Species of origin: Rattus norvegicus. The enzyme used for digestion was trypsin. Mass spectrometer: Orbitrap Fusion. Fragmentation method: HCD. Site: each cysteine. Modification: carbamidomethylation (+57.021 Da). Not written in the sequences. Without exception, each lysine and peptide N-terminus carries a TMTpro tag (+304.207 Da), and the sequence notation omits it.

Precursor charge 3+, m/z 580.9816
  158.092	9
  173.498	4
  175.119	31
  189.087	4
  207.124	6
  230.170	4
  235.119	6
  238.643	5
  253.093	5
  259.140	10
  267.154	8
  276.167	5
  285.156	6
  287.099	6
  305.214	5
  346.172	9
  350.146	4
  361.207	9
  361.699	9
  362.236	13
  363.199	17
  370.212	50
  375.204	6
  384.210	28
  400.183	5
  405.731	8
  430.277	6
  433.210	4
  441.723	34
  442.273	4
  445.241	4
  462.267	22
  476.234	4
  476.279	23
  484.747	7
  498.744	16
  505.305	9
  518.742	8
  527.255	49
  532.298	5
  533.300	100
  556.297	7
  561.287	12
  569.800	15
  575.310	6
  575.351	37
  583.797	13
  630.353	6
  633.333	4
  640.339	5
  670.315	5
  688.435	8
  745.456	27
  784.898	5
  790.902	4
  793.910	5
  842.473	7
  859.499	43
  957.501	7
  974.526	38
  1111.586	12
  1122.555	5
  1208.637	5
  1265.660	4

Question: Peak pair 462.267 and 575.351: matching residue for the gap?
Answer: Observed 113.084, residue mass 113.084, matched to leucine or isoleucine (L/I).

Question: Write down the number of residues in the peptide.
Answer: It has 14 residues.

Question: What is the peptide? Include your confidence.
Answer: GNGPHDNGIIVSTR, probability 99%

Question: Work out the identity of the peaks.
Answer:
158.092,y(1)-NH3
175.119,y(1)
189.087,internal ST
207.124,internal PH-CO
235.119,internal PH
253.093,internal HD
259.140,y(2)-NH3
276.167,y(2)
285.156,internal NGI
287.099,internal DNG
305.214,cleaved tag
346.172,y(3)-NH3
350.146,internal PHD
362.236,b(1)
363.199,y(3)
375.204,b(5)-H2O²⁺
384.210,b(5)²⁺
400.183,internal DNGI
433.210,b(6)-NH3²⁺
441.723,b(6)²⁺
445.241,y(4)-NH3
462.267,y(4)
476.279,b(2)
498.744,b(7)²⁺
505.305,a(3)
518.742,b(8)-NH3²⁺
527.255,b(8)²⁺
533.300,b(3)
556.297,y(10)²⁺
575.310,p-NH3³⁺
575.351,y(5)
583.797,b(9)²⁺
630.353,b(4)
633.333,y(12)²⁺
640.339,b(10)²⁺
688.435,y(6)
745.456,y(7)
842.473,y(8)-NH3
859.499,y(8)
957.501,y(9)-NH3
974.526,y(9)
1111.586,y(10)
1208.637,y(11)
1265.660,y(12)

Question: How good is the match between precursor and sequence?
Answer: The theoretical m/z is 580.9819, which gives an error of -0.6 ppm.

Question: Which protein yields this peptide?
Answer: Plexin-B2 (Plxnb2, A6K7K6), residues 173 to 186.

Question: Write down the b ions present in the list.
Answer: b1, b2, b3, b4, b5, b6, b7, b8, b9 and b10.